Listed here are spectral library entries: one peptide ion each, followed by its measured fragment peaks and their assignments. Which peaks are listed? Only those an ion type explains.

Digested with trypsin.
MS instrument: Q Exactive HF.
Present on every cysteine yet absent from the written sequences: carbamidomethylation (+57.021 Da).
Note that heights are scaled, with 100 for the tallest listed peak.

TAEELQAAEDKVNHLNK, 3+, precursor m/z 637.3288
mz=145.098 int=100 = a2
mz=147.113 int=7 = y1
mz=155.082 int=6 = b2-H2O
mz=173.093 int=57 = b2
mz=200.104 int=4 = int QA
mz=201.087 int=12 = int AE
mz=231.098 int=7 = int EE-CO
mz=241.082 int=7 = int EE-H2O
mz=242.150 int=12 = int LQ
mz=244.129 int=7 = y2-NH3
mz=259.093 int=21 = int EE
mz=261.156 int=23 = y2
mz=284.125 int=4 = b3-H2O
mz=302.135 int=9 = b3
mz=313.188 int=4 = int LQA
mz=330.130 int=7 = int AEE
mz=353.182 int=6 = int ELQ-H2O
mz=354.165 int=6 = int EEL-H2O
mz=365.195 int=4 = int NHL
mz=371.193 int=6 = int ELQ
mz=372.176 int=3 = int EEL
mz=374.241 int=8 = y3
mz=431.179 int=4 = b4
mz=511.302 int=5 = y4
mz=584.312 int=4 = y10++
mz=584.810 int=5 = y10++ isotope
mz=611.314 int=3 = y11-NH3++
mz=619.831 int=10 = y11++
mz=620.330 int=10 = y11++ isotope
mz=625.348 int=8 = y5
mz=674.851 int=5 = y12-H2O++
mz=675.348 int=14 = y12-NH3++
mz=683.860 int=6 = y12++
mz=707.388 int=4 = y6-NH3
mz=724.413 int=6 = y6
mz=740.404 int=7 = y13++
mz=796.409 int=6 = y14-NH3++
mz=804.928 int=5 = y14++
mz=805.423 int=6 = y14++ isotope
mz=852.518 int=7 = y7
mz=860.442 int=4 = y15-H2O++
mz=860.938 int=6 = y15-NH3++
mz=869.440 int=6 = y15++
mz=869.944 int=10 = y15++ isotope
mz=967.534 int=6 = y8
mz=1079.561 int=3 = y9-NH3
mz=1096.579 int=7 = y9
mz=1167.616 int=9 = y10
mz=1221.625 int=5 = y11-NH3
mz=1238.651 int=12 = y11
mz=1349.676 int=3 = y12-NH3
Reliability: 99%